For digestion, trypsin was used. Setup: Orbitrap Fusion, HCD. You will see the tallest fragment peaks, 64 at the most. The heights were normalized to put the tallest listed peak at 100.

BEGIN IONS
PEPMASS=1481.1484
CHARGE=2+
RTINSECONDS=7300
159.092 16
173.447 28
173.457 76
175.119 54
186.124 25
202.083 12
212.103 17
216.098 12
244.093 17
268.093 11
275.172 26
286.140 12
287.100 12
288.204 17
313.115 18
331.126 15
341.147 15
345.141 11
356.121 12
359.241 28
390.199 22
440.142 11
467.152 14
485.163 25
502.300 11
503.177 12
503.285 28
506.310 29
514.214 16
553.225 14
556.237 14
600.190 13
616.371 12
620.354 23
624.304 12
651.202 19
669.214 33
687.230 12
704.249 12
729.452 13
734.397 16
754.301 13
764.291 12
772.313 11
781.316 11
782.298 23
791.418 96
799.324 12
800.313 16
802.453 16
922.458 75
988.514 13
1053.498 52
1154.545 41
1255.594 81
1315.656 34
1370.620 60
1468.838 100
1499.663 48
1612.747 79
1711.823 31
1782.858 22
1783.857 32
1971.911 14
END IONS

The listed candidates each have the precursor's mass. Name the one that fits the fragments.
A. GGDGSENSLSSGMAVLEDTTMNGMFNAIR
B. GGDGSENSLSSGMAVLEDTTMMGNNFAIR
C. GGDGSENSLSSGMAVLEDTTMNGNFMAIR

B (GGDGSENSLSSGMAVLEDTTMMGNNFAIR). In terms of matched b and y ions, the counts are 16 for A, 19 for B and 15 for C.

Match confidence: 90%
Ions assigned:
175.119 y1
202.083 a3
216.098 EN-CO internal
244.093 EN internal
287.100 b4
288.204 y2
313.115 SEN-H2O internal
331.126 SEN internal
356.121 b5-H2O
359.241 y3
485.163 b6-H2O
503.177 b6
506.310 y4
600.190 b7-NH3
620.354 y5
687.230 b8-NH3
704.249 b8
734.397 y6
791.418 y7
799.324 b9-H2O
800.313 b9-NH3
922.458 y8
1053.498 y9
1154.545 y10
1255.594 y11
1370.620 y12
1499.663 y13
1612.747 y14
1711.823 y15
1782.858 y16
1783.857 y16 M+1